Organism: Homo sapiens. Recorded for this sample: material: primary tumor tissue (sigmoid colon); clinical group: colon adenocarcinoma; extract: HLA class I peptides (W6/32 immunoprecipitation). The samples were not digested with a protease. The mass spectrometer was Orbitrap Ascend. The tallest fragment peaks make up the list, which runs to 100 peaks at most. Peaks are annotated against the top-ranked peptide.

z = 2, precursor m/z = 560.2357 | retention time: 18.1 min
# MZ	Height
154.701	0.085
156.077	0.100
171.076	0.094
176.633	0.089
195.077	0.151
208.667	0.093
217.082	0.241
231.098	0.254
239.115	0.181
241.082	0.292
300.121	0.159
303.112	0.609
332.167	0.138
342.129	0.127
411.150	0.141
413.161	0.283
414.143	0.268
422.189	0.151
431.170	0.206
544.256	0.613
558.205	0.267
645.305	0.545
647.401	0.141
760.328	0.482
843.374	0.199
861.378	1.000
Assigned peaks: 303.112 y2; 431.170 y3; 544.256 y4; 645.305 y5; 760.328 y6; 861.378 y7; 239.115 y2-CH4SO; 413.161 y3-H2O; 414.143 y3-NH3; 843.374 y7-H2O; 422.189 y7-H2O 2+; 241.082 b2-H2O; 342.129 b3-H2O; 558.205 b5-H2O; 231.098 a2; 217.082 internal TD
Top hit: EETDTIQHM[+15.9949] (confidence 0.99)
Modifications: oxidation on M9
Elemental formula: C44H70N12O20S
Monoisotopic mass: 1118.4550 Da
Precursor mass error: +1.6 ppm
Explained intensity: 83%
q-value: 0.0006
Protein match: Carnitine O-palmitoyltransferase 1, liver isoform (CPT1A, P50416)
Protein's organism: Homo sapiens
Precursor neutral mass: 1118.457 Da